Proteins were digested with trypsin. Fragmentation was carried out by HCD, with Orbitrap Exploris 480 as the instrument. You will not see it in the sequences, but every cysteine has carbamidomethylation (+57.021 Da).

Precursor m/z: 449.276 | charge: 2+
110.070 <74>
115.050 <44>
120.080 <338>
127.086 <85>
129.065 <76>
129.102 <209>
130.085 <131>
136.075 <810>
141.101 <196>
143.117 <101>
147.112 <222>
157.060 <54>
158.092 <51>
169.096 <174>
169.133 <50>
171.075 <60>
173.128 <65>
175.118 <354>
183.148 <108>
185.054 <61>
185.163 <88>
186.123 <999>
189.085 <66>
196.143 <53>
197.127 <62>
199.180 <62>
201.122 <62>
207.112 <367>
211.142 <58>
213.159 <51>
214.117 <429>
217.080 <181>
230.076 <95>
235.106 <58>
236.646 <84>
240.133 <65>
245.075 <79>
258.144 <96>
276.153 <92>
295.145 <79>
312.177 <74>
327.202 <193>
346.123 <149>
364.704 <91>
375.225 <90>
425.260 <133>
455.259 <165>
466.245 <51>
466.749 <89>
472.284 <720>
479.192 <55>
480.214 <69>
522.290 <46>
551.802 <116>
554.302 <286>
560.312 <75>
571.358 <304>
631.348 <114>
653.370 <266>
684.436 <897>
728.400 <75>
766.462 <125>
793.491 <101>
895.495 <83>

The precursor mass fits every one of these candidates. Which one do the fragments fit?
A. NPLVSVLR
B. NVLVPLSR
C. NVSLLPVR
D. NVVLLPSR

Select B (NVLVPLSR). Count of matched b and y ions: 1 for A, 7 for B, 3 for C and 5 for D.

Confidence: 0.95
Ions assigned: y1 +R 175.118 | y4 +PLS 472.284 | y4^2 236.646 | y5 +V 571.358 | y6 +L 684.436 | b2 +NV 214.117 | b3 +L 327.202 | y1-17 158.092 | y4-17 455.259 | a2 186.123
Probable co-eluting peptide: AYTDELVELHR, 3+, precursor 449.23. Ions: b2 235.106 | y2 312.177 | y3 425.260 | y4 554.302 | y5 653.370 | y7 895.495